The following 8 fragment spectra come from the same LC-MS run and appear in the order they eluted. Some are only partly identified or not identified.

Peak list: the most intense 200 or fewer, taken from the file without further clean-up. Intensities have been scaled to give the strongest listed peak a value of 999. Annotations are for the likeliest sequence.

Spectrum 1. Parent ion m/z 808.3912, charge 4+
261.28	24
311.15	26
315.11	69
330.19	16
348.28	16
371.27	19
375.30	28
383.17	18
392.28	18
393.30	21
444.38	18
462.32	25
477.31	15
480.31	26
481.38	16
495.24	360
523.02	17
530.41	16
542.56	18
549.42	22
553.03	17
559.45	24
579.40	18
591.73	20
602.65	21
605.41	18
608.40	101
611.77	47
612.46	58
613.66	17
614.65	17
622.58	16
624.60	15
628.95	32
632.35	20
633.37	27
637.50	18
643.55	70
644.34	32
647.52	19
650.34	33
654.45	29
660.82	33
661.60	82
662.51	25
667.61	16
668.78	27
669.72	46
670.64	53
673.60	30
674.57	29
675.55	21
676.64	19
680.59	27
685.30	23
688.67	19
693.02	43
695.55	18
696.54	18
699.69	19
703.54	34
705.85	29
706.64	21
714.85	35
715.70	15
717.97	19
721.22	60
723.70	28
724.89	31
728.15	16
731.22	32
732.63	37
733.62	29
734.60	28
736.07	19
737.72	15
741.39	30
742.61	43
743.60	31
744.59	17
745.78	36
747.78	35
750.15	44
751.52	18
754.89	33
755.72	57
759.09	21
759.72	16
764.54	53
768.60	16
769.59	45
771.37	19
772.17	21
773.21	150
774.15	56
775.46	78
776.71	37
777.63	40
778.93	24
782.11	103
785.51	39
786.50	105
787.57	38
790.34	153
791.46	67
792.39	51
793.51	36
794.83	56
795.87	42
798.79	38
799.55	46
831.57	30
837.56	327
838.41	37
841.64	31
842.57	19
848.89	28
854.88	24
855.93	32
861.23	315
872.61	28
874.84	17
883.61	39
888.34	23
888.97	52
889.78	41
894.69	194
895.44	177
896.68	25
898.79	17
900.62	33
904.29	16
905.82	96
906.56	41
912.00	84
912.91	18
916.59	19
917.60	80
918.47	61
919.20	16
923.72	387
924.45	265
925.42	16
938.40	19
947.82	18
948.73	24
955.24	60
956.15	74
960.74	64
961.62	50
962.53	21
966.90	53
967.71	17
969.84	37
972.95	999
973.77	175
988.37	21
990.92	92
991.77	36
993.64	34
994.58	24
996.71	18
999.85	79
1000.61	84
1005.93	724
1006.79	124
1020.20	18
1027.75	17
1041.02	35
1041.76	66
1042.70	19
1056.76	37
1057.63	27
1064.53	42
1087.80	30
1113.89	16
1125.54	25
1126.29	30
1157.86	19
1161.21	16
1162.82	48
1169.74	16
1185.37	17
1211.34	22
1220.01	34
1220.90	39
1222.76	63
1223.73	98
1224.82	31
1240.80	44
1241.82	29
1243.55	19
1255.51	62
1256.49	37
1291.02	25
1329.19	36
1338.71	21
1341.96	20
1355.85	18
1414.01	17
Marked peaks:
y2 +NK: 261.28
y16^2: 905.82
y23^3: 837.56
y24^3 +A: 861.23
y26^3 +ST: 923.72
y27^3 +F: 972.95
y28^3 +V: 1005.93
b3 +SQV: 315.11
b4 +F: 462.32
b6 +ST: 650.34
Candidate: SQVFSTAADNQ(deam)TAVDIHVLQGERPMSADNK
ID confidence: speculative
Could also be: SQVFSTAADN(deam)QTAVDIHVLQGERPMSADNK (speculative); SQVFSTAADNQTAVDIHVLQ(deam)GERPMSADNK (speculative); SQVFSTAADNQTAVDIHVLQGERPMSADN(deam)K (speculative)
The fragments leave the site open.

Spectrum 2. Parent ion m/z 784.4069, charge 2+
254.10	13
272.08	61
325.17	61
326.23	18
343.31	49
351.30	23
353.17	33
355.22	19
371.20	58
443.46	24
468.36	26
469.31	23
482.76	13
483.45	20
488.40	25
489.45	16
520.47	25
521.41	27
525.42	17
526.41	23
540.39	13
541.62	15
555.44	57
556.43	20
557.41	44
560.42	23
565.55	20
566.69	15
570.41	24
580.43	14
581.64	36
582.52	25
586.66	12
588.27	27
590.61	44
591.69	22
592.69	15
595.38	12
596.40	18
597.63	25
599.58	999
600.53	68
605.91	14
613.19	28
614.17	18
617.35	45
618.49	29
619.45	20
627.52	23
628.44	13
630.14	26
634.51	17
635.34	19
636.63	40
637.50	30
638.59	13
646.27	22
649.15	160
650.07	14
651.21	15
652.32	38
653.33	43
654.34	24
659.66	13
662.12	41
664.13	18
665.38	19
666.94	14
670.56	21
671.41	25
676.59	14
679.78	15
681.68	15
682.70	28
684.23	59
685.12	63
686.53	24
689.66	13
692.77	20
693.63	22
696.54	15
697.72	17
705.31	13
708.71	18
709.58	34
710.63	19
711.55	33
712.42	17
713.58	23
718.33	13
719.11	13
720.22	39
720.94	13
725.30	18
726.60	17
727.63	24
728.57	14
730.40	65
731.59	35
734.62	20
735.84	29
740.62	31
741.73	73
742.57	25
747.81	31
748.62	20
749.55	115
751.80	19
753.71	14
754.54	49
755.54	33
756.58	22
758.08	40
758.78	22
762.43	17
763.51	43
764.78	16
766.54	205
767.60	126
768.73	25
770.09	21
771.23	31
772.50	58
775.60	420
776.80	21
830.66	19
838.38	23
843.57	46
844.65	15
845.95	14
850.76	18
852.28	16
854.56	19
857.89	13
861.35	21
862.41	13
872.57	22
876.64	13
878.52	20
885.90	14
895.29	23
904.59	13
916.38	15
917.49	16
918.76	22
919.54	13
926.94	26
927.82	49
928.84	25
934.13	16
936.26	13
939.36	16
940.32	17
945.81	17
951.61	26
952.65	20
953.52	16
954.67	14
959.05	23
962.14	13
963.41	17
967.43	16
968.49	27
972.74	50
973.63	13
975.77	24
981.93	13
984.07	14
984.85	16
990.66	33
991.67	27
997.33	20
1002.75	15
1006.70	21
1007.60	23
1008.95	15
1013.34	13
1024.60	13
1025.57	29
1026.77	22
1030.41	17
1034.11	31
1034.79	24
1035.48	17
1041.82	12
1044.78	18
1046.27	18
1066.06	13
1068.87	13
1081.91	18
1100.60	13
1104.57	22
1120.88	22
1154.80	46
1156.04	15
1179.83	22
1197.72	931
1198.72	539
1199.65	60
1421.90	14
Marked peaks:
y3 +H(cam)FK: 488.40
y4 +E: 617.35
y5 +I: 730.40
y6 +I: 843.57
y9 +PQE: 1197.72
y9^2: 599.58
y10^2 +V: 649.15
b3 +EAA: 272.08
b4 +V: 371.20
b5 +P: 468.36
b8 +QEI: 838.38
b9 +I: 951.61
b4-18: 353.17
a4: 343.31
parent-18^2: 775.60
y5+i: 731.59
y6+i: 844.65
y9+i: 1198.72
Candidate: EAAVPQEIIEH(cam)FK
ID confidence: speculative
Could also be: EAAVPQEIIEHFK(cam) (speculative); EAAVPQEIIE(cam)HFK (speculative)
The fragments leave the site open.

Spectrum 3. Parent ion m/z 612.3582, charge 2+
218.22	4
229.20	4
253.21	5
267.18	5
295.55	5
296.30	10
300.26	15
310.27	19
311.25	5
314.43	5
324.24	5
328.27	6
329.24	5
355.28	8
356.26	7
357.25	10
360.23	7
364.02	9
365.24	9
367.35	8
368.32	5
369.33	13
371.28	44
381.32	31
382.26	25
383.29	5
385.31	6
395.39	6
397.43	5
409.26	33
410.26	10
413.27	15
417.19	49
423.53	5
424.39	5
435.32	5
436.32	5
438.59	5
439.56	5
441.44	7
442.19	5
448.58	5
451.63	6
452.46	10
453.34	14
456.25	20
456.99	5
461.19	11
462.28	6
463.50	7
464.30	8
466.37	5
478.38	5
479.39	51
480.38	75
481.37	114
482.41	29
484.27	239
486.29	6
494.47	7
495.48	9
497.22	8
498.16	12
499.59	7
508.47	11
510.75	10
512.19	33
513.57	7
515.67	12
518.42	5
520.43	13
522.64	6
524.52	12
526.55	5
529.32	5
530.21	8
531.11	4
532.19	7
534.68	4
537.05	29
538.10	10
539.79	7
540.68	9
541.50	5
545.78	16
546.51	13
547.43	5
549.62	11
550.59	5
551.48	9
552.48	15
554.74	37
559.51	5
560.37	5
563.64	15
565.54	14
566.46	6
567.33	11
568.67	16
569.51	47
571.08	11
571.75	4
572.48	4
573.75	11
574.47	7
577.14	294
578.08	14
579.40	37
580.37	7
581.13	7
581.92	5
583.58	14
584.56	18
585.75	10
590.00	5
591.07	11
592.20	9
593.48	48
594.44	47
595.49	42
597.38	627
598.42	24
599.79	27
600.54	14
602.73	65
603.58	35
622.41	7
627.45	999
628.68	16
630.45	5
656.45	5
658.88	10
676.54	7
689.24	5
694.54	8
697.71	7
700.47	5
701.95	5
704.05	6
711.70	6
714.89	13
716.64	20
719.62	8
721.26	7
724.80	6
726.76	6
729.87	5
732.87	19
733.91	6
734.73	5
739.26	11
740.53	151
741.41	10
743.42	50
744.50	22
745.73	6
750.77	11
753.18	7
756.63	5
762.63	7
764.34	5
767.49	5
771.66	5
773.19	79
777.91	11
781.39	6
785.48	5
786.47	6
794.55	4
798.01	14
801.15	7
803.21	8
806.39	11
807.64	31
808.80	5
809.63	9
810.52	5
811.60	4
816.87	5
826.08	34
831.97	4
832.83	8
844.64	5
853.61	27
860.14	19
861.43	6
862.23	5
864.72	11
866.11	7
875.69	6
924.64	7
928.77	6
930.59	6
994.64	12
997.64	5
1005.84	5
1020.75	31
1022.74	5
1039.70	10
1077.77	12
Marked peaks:
y4: 417.19
y6 +PI: 627.45
y7 +I: 740.53
y8 +L: 853.61
y11^2 +IDA: 577.14
b4: 371.28
b5 +L: 484.27
b6 +I: 597.38
b8 +PI: 807.64
b10 +GR: 1020.75
b6-18: 579.40
a5: 456.25
a6: 569.51
b6-18+i: 580.37
b6+i: 598.42
y7+i: 741.41
b8+i: 808.80
Candidate: AIDALIPIGRGQ
ID confidence: firm
Calculated monoisotopic mass: 1222.7034 Da
Intensity explained: 54%

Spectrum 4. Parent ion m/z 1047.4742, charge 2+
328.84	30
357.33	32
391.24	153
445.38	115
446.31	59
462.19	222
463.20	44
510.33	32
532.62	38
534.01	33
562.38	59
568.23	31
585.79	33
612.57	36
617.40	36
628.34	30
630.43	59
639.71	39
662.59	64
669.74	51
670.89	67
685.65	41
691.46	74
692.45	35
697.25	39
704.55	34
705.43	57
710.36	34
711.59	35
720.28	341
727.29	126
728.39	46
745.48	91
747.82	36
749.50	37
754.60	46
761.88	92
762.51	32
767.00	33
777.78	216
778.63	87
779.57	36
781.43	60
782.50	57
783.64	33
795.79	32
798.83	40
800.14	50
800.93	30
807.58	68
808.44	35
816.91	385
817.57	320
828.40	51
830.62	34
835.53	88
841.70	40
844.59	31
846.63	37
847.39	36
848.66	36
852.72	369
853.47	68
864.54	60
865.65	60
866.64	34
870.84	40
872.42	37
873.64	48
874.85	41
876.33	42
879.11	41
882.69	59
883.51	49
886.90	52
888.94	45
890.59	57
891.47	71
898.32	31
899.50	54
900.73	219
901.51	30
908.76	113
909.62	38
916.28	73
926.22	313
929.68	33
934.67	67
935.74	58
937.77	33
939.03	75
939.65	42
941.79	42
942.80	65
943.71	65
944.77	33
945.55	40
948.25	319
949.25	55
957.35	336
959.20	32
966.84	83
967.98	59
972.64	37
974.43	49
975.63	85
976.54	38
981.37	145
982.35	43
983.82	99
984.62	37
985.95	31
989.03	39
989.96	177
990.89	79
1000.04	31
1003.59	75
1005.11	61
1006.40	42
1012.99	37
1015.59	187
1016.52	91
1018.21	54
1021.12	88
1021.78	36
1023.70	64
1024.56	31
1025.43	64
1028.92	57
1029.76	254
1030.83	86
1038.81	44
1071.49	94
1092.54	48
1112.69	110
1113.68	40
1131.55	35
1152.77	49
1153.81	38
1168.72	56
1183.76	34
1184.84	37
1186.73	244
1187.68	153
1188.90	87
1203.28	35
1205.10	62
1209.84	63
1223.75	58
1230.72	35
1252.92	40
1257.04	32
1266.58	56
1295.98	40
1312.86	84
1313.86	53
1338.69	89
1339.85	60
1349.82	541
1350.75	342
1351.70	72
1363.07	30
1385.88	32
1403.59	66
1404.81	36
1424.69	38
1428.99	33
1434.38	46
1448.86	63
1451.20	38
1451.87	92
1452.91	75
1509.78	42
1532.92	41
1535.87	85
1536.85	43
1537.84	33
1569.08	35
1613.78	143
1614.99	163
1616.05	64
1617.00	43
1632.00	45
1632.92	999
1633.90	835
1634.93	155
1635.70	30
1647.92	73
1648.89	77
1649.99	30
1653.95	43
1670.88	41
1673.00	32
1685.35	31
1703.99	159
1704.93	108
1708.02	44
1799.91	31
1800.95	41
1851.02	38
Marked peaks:
y6: 691.46
y9 +ENH: 1071.49
y10 +D: 1186.73
y11 +Y: 1349.82
y12 +V: 1448.86
y13 +S: 1535.87
y14 +P: 1632.92
y14^2: 816.91
y15 +A: 1703.99
y15^2: 852.72
y16 +F: 1851.02
y16^2: 926.22
y17^2 +Q: 989.96
b3 +DQF: 391.24
b4 +A: 462.19
b7 +PSV: 745.48
b8 +Y: 908.76
b9 +D: 1023.70
b10 +E: 1152.77
b11 +N: 1266.58
b14 +HPI: 1613.78
b15 +G: 1670.88
b16 +E: 1799.91
b16^2: 900.73
b17^2 +I: 957.35
y14-18: 1614.99
y17-18^2: 981.37
b4-17: 445.38
b6-18: 628.34
b7-18: 727.29
b8-18: 890.59
b15-17: 1653.95
b4+i: 463.20
y6+i: 692.45
b8+i: 909.62
b9+i: 1024.56
b10+i: 1153.81
y10+i: 1187.68
y11+i: 1350.75
y13+i: 1536.85
y14-18+i: 1616.05
y14+i: 1633.90
y15+i: 1704.93
b16+i: 1800.95
Candidate: DQFAPSVYDENHPIGEIY
ID confidence: firm
Calculated monoisotopic mass: 2092.9378 Da
Intensity explained: 45%

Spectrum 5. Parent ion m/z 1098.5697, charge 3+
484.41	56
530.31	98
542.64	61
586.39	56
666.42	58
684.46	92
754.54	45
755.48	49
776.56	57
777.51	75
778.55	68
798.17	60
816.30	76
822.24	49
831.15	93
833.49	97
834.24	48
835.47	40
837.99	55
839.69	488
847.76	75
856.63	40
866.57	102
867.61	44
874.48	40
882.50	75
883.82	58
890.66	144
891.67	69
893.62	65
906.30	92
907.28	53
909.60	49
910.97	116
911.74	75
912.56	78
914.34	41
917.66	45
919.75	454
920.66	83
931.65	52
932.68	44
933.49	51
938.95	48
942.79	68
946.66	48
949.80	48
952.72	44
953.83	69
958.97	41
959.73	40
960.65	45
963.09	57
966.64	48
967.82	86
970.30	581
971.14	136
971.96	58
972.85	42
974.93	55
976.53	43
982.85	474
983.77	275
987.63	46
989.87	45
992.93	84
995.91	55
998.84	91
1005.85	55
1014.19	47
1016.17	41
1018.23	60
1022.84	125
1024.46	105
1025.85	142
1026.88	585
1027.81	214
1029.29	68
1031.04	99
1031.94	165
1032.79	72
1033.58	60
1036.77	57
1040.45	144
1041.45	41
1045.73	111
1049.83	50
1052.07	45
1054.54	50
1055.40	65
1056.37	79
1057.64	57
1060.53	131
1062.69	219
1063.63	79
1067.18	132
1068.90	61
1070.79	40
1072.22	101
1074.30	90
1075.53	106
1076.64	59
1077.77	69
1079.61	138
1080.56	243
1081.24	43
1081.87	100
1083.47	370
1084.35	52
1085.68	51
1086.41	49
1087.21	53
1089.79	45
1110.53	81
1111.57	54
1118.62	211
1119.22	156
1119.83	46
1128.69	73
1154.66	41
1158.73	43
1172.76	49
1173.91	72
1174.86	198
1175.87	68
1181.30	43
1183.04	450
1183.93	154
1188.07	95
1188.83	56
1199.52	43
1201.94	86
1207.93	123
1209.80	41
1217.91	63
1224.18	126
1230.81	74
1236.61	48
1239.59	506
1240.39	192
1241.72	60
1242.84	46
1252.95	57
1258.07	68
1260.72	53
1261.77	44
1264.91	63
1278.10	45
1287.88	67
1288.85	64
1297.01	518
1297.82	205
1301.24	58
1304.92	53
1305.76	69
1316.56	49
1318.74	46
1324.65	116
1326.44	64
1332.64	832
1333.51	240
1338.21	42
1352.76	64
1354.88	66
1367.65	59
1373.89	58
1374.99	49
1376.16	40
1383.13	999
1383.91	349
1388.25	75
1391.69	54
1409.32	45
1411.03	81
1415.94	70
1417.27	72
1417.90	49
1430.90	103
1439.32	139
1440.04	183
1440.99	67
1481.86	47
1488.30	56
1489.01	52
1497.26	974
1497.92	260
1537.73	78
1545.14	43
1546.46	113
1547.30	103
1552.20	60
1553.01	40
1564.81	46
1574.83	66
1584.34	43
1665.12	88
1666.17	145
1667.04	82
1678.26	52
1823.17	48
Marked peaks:
y12: 1367.65
y16^2: 919.75
y17^2 +T: 970.30
y18^2 +L: 1026.88
y19^2 +L: 1083.47
y20^2 +A: 1119.22
y21^2 +Q: 1183.04
y22^2 +L: 1239.59
y23^2 +D: 1297.01
y24^2 +A: 1332.64
y25^2 +T: 1383.13
y26^2 +L: 1440.04
y27^2 +D: 1497.26
y27^3: 998.84
y28^3 +V: 1031.94
b8: 816.30
b11 +LQA: 1128.69
b12 +L: 1241.72
b22^2: 1224.18
y15-18^2: 831.15
y26-18^2: 1430.90
b10-17: 1040.45
y12^2 or b7-17: 684.46
y15^2 or b23-18^3: 839.69
b10-17+i: 1041.45
b12+i: 1242.84
Candidate: NSVDLTADLQALLTC(cam)PN(deam)VRHNLSAAQLTEK
ID confidence: tentative
Could also be: NSVDLTADLQALLTC(cam)PNVRHN(deam)LSAAQLTEK (speculative)

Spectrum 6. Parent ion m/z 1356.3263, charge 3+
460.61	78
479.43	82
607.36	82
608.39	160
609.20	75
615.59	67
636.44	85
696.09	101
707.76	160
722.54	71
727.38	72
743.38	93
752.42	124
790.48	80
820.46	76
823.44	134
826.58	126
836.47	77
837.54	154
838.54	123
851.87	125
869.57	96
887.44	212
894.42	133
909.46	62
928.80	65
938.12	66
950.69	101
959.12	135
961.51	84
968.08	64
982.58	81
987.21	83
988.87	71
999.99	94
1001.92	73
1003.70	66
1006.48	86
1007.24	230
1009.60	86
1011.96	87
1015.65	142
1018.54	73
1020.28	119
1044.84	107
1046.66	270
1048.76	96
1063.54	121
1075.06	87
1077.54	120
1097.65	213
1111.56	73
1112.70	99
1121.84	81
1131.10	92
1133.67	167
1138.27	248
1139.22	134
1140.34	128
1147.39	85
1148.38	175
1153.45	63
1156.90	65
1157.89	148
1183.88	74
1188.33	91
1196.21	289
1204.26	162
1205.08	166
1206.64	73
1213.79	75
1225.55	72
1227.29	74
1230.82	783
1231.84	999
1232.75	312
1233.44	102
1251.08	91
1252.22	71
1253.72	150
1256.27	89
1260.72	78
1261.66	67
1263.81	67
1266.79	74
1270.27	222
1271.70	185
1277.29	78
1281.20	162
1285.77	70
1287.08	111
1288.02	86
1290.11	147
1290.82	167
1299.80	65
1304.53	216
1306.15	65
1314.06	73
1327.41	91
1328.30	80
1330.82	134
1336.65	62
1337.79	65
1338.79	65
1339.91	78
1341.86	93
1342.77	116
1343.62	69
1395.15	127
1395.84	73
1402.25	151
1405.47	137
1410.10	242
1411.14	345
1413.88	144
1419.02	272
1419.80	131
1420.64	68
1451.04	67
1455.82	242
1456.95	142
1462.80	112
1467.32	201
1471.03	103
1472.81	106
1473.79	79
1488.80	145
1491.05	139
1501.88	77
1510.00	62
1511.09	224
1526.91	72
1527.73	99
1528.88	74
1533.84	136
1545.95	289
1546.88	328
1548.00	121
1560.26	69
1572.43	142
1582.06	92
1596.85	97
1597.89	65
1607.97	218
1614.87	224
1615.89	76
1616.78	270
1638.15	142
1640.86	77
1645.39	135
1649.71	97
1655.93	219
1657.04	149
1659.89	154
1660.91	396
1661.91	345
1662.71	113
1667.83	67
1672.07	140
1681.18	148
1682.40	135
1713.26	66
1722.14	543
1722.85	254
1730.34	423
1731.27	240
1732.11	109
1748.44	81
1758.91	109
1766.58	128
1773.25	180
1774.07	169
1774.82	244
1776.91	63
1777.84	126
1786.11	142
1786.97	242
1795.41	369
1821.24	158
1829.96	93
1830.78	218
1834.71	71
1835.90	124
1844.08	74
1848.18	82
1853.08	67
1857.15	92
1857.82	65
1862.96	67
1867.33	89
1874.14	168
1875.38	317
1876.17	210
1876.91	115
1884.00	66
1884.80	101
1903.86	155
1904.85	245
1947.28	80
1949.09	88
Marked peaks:
y4: 479.43
y5 +E: 608.39
y7 +EV: 836.47
y9 +PI: 1046.66
y10 +S: 1133.67
y11 +P: 1230.82
y13 +EE: 1488.80
y14 +G: 1545.95
y15 +N(deam): 1660.91
y17^2 +TL: 938.12
y21^2: 1206.64
y30^2: 1722.14
y32^2 +VE: 1835.90
y33^2 +P: 1884.80
y34^2 +E: 1949.09
b7: 722.54
b11: 1285.77
b12 +G: 1342.77
b13 +I: 1455.82
b14 +A: 1526.91
b15 +E: 1655.93
b17^2 +NF: 959.12
b18^2 +L: 1015.65
b21^2 +YTL: 1204.26
b30^2: 1681.18
b31^2 +V: 1730.34
b33^2 +EA: 1830.78
y11-17: 1213.79
y17 or y33-18^2: 1875.38
y5+i: 609.20
b12+i: 1343.62
b13+i: 1456.95
y14+i: 1546.88
b15+i: 1657.04
y15+i: 1661.91
Candidate: GLEPVEPREDYGIAENFLYTLN(deam)GEEPSPIEVEAFNK
ID confidence: fair
Could also be: GLEPVEPREDYGIAEN(deam)FLYTLNGEEPSPIEVEAFNK (speculative)
The fragments leave the site open.

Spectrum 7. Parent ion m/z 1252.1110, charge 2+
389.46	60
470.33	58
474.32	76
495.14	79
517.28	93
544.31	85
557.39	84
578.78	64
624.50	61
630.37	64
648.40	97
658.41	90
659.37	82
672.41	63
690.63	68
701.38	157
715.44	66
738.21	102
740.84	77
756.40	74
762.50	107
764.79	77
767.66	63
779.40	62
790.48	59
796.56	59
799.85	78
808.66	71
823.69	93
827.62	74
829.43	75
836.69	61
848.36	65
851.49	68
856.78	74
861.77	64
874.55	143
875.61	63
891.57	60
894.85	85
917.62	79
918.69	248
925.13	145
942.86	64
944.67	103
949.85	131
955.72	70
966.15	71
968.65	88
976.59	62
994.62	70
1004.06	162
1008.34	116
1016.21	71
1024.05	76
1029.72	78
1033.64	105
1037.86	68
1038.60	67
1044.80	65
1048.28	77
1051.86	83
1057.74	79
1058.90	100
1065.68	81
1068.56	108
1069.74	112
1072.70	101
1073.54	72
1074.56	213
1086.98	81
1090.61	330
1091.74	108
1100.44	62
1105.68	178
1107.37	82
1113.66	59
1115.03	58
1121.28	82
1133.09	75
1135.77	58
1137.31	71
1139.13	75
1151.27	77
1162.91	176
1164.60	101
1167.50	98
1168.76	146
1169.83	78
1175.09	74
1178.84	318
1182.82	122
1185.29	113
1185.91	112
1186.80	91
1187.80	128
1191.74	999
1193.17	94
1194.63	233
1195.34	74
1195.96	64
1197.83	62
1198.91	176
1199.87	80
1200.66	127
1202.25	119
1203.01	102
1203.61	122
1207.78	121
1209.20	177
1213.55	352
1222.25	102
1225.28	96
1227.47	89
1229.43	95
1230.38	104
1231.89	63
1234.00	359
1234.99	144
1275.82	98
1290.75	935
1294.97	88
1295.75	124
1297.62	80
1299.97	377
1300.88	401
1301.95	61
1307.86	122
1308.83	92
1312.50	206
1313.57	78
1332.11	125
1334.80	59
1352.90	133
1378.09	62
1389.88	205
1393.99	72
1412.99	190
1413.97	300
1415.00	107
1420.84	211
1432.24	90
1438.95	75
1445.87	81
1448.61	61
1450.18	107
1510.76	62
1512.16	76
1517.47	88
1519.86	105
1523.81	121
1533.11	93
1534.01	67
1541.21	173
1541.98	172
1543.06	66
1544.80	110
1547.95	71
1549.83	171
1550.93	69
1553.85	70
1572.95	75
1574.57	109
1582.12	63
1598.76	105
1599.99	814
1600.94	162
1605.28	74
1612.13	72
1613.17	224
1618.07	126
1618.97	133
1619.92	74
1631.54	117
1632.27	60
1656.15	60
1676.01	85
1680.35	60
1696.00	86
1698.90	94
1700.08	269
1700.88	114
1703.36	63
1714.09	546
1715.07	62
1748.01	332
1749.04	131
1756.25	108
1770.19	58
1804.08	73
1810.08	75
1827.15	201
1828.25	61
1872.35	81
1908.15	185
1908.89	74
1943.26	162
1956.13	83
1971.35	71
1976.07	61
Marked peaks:
y5: 517.28
y9: 918.69
y10 +D: 1033.64
y11 +G: 1090.61
y12 +T: 1191.74
y13 +V: 1290.75
y14 +V: 1389.88
y16 +PL: 1599.99
b11: 1213.55
b13 +VT: 1413.97
y6-18: 630.37
y18-18: 1810.08
b6-18: 658.41
b12-17: 1295.75
y6 or a6: 648.40
y11+i: 1091.74
b13+i: 1415.00
y16+i: 1600.94
Candidate: DC(cam)SIAEIN(deam)PLVVTGDGNVMALDAK
ID confidence: speculative
Could also be: DC(cam)SIAEINPLVVTGDGNVMALDAK via the M+1 peak (speculative)
The 1 Da shift has two readings: isotope or deamidation.

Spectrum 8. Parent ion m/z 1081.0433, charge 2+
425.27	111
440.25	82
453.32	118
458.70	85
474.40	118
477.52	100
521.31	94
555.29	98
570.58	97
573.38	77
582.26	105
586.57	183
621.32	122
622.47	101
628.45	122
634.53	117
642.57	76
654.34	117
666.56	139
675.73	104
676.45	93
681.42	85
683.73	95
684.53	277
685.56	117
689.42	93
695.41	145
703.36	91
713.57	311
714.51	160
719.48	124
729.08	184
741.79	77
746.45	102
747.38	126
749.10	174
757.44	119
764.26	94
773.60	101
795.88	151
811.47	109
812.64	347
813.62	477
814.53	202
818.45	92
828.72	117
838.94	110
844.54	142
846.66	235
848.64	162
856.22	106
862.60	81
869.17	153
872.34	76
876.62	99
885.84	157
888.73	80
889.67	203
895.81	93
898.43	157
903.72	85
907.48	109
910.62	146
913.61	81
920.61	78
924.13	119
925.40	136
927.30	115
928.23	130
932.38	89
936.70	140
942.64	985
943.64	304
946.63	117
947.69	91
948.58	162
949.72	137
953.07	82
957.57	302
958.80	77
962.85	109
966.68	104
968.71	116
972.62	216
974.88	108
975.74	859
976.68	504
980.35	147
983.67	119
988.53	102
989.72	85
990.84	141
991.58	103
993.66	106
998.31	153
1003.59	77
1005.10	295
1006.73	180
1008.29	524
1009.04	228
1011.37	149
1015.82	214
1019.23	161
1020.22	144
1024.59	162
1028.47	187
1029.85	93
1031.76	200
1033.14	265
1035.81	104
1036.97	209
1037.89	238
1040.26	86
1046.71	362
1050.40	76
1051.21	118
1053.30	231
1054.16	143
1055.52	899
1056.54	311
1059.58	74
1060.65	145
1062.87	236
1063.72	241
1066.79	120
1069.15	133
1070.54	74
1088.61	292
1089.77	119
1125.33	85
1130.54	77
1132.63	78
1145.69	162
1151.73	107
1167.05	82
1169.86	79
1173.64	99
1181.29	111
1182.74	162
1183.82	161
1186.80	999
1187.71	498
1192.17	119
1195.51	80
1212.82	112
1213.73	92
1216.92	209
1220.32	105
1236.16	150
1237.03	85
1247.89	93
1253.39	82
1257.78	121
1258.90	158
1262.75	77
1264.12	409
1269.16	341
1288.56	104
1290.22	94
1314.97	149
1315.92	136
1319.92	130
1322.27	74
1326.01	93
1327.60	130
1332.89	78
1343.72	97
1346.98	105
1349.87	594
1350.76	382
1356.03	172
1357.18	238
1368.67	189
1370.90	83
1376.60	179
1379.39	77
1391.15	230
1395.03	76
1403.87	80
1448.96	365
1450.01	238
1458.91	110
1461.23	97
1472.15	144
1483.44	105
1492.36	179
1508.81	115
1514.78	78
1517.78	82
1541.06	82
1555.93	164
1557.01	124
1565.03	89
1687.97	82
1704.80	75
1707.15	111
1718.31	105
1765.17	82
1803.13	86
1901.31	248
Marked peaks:
y6: 719.48
y8 +EQ: 976.68
y10 +LP: 1186.80
y11 +Y: 1349.87
y12 +V: 1448.96
b6: 713.57
b7 +V: 812.64
b8 +Y: 975.74
b11 +LPE: 1314.97
b13 +QL: 1555.93
y10-17: 1169.86
y11-17: 1332.89
b6+i: 714.51
y10+i: 1187.71
b11+i: 1315.92
y11+i: 1350.76
y12+i: 1450.01
b13+i: 1557.01
Candidate: ELDILEVYLPEQLSEEEL
ID confidence: firm
Calculated monoisotopic mass: 2160.0726 Da
Intensity explained: 19%

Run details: The analysed material came from Bacillus subtilis subsp. subtilis str. 168. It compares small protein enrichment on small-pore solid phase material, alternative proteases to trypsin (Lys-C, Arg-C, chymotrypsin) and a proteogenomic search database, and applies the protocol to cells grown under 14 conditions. Recorded for this sample: strain: 168 trp+; material: cells (intracellular proteins); extract: Lys-C digest; method: LTQ Orbitrap Elite, CID. The digest was prepared with trypsin. The method of fragmentation was CID. Fragment m/z values are accurate only to about 0.5.